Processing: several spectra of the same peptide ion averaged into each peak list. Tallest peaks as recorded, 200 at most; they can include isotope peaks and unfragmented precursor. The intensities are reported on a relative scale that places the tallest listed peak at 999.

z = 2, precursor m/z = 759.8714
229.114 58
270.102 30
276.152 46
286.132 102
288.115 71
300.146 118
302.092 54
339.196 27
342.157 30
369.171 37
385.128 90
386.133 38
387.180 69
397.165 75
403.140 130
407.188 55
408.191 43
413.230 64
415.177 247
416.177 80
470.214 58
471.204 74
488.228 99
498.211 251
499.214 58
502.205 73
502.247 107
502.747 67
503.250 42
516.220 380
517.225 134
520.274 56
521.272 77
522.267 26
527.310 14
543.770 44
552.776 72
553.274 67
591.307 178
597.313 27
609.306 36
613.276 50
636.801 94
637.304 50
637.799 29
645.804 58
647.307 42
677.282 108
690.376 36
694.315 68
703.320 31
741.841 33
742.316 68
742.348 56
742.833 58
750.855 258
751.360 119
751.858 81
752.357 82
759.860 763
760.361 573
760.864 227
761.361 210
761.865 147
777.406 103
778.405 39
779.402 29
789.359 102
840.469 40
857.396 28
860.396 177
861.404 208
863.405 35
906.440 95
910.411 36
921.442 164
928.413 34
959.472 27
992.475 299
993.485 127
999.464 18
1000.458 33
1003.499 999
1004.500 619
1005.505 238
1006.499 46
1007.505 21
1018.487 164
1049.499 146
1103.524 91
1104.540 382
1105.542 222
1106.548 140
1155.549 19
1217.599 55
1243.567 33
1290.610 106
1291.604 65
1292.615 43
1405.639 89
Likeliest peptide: IDGETPESVALMEK, probability 99%
PTMs: none
Monoisotopic mass: 1517.7283 Da
Backbone bonds with an ion: 12 of 13
Ions assigned: y2 at 276.15, y3 at 407.19, y4 at 520.27, y5 at 591.31, y6 at 690.38, y7 at 777.41, y8 at 906.44, y9 at 1003.50, y9++ at 502.25, y10 at 1104.54, y10++ at 552.78, y12 at 1290.61, y12++ at 645.80, y13 at 1405.64, y13++ at 703.32, b2 at 229.11, b3 at 286.13, b4 at 415.18, b5 at 516.22, b6 at 613.28, b7 at 742.32, b9 at 928.41, b10 at 999.46, b12 at 1243.57, y10-H2O++ at 543.77, y12-H2O++ at 636.80, y13-H2O++ at 694.32, b4-H2O at 397.17, b5-H2O at 498.21, b9-H2O at 910.41, a4 at 387.18, a5 at 488.23, precursor-H2O++ at 750.86, precursor++ at 759.86, GET-H2O internal at 270.10, GET internal at 288.12, DGE internal at 302.09, DGET internal at 403.14, PESVAL internal at 597.31, b4 iso1 at 416.18, b5-H2O iso1 at 499.21, y9++ iso1 at 502.75, y9++ iso2 at 503.25, b5 iso1 at 517.23, y10++ iso1 at 553.27, y12-H2O++ iso1 at 637.30, y12-H2O++ iso2 at 637.80, precursor-H2O++ iso1 at 751.36, precursor-H2O++ iso2 at 751.86, precursor-H2O++ iso3 at 752.36, precursor++ iso1 at 760.36, precursor++ iso2 at 760.86, precursor++ iso3 at 761.36, y7 iso1 at 778.41, y7 iso2 at 779.40, y9 iso1 at 1004.50, y9 iso2 at 1005.51, y9 iso3 at 1006.50, y10 iso1 at 1105.54, y10 iso2 at 1106.55, y12 iso1 at 1291.60, y12 iso2 at 1292.62

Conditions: This sample is of Zea mays origin. The peptide ions were fragmented by CID.